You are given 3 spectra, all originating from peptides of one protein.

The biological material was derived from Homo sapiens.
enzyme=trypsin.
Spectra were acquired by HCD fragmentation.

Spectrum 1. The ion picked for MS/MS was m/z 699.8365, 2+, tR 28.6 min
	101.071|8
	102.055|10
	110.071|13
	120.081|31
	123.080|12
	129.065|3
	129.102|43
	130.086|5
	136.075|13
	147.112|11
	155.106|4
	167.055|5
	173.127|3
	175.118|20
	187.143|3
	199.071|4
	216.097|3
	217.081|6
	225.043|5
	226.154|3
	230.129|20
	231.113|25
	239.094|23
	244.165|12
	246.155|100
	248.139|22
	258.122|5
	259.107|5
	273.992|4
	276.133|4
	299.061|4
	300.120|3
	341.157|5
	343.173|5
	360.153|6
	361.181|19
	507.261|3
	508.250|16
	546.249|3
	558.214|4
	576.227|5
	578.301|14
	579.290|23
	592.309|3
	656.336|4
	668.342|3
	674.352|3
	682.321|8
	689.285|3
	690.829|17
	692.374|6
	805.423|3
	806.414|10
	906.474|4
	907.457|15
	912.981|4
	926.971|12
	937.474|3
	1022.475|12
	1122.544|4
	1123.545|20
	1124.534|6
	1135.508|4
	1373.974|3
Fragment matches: a1+ 101.07, immonium F 120.08, y1+ 175.12, int TD-H2O 199.07, int TN 216.10, int TD 217.08, y2+ 246.16, a2+ 248.14, b2-H2O+ 258.12, b2-NH3+ 259.11, b2+ 276.13, y3-H2O+ 343.17, b3-NH3+ 360.15, y3+ 361.18, y4+ 508.25, b5-NH3+ 576.23, y5+ 579.29, b6-H2O+ 689.29, prec-H2O++ 690.83, y6+ 692.37, y7+ 806.41, y8+ 907.46, y9+ 1022.48, y10+ 1123.55, b10-H2O+ 1135.51
Peptide matches:
#1 QFTDTNLAFN(deam)AR, probability 99%

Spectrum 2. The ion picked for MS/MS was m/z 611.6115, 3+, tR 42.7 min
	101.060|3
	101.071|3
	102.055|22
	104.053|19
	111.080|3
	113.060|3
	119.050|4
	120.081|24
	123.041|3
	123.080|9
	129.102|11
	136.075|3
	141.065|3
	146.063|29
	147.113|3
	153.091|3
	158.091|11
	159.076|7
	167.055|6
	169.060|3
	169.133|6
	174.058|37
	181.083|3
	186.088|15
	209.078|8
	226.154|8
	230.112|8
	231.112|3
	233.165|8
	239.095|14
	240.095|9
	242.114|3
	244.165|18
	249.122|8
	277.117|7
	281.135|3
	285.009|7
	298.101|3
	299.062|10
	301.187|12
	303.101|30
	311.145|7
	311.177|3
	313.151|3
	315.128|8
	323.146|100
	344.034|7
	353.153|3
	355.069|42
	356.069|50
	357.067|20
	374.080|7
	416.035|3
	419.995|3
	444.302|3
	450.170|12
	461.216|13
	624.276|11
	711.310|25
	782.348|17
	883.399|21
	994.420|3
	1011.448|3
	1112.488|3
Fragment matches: immonium Q 101.07, immonium E 102.06, immonium M 104.05, immonium F 120.08, y1-H2O+ 129.10, immonium Y 136.08, a1+ 146.06, y1+ 147.11, b1+ 174.06, y2-H2O+ 226.15, y4++ 231.11, y2+ 244.17, y3+ 301.19, b2+ 303.10, b3+ 450.17, y4+ 461.22, y5+ 624.28, y6+ 711.31, y7+ 782.35, y8+ 883.40, y9-NH3+ 994.42, y9+ 1011.45
Peptide matches:
#1 (ac)-MEFLGTTQTASYC(cam)GPK, probability 99%

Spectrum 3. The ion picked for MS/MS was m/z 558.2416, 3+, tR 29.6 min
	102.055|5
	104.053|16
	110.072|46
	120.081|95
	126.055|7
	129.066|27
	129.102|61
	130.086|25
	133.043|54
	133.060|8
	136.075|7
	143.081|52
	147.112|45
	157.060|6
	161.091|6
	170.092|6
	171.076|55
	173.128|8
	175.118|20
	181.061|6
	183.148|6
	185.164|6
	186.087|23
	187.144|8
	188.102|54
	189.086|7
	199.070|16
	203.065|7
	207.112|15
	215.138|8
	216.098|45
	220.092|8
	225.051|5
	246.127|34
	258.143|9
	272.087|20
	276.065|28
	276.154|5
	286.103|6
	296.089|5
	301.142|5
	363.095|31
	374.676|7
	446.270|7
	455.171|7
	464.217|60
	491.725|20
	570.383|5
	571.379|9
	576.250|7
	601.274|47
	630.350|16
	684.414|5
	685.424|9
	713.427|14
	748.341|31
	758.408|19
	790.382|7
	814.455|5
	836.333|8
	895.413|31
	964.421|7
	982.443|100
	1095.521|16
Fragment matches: immonium E 102.06, immonium M 104.05, immonium H 110.07, immonium F 120.08, y1-H2O+ 129.10, y1-NH3+ 130.09, immonium C(cam) 133.04, y1+ 147.11, int TS-CO 161.09, int TS-H2O 171.08, a2+ 188.10, int TS 189.09, b2-NH3+ 199.07, int SD 203.07, b2+ 216.10, y2-H2O+ 258.14, int DC(cam) 276.07, y2+ 276.15, b3-NH3+ 286.10, y5++ 301.14, int SDC(cam) 363.10, y6++ 374.68, int HGME 455.17, y4+ 464.22, y8++ 491.73, y5+ 601.27, y6+ 748.34, y7+ 895.41, y8-H2O+ 964.42, y8+ 982.44, y9+ 1095.52
Peptide matches:
#1 NTSDC(cam)ISFFHGMEK, probability 99%

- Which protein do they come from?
  Tektin-5 (TEKT5, Q96M29).

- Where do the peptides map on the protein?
  MEFLGTTQTASYCGPK (1-16), NTSDCISFFHGMEK (271-284), QFTDTNLAFNAR (334-345).

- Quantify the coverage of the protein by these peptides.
  Of the 485 residues in the protein, the peptides cover 42, or 9%.